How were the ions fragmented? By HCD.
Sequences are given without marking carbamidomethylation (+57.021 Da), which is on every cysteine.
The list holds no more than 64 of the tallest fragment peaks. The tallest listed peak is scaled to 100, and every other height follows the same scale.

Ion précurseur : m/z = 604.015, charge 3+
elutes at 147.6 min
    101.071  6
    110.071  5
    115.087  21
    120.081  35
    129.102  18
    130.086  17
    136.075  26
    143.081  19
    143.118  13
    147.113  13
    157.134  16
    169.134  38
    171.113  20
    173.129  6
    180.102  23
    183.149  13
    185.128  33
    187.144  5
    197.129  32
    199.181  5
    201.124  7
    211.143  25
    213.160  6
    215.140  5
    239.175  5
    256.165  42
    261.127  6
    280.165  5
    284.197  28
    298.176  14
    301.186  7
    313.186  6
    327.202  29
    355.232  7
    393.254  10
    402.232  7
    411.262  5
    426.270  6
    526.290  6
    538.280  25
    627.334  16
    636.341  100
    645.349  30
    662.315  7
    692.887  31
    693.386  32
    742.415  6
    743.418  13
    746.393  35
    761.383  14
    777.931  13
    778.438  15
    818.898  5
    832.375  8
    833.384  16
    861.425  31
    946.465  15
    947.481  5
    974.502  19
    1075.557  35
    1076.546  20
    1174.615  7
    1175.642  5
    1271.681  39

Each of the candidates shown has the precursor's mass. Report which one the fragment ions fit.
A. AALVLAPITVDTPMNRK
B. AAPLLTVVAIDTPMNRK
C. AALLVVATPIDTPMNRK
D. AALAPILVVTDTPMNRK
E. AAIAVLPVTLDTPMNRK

Option: E; peptide: AAIAVLPVTLDTPMNRK. Counting the matched b and y ions gives 11 for A, 6 for B, 8 for C, 9 for D and 17 for E.

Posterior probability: 99%
Annotation: 115.087 a2, 129.102 y1-H2O, 130.086 y1-NH3, 143.081 b2, 143.118 int. AV-CO, 147.113 y1, 157.134 int. AI-CO, 169.134 int. PV-CO, 171.113 int. AV, 173.129 int. VT-CO, 183.149 int. LP-CO, 185.128 int. AI, 187.144 int. TL-CO, 197.129 int. PV, 201.124 int. VT, 211.143 int. LP, 213.160 int. VL, 215.140 int. TL, 256.165 b3, 280.165 int. PVT-H2O, 284.197 int. IAV, 298.176 int. PVT, 327.202 b4, 355.232 int. AIAV, 411.262 int. LPVT, 426.270 b5, 526.290 int. PVTLD, 538.280 y9^2+, 627.334 y11-H2O^2+, 636.341 y11^2+, 645.349 y5, 692.887 y12^2+, 693.386 y12^2+ 13C, 742.415 y13^2+, 746.393 y6, 777.931 y14^2+, 778.438 y14^2+ 13C, 861.425 y7, 974.502 y8, 1075.557 y9, 1174.615 y10, 1271.681 y11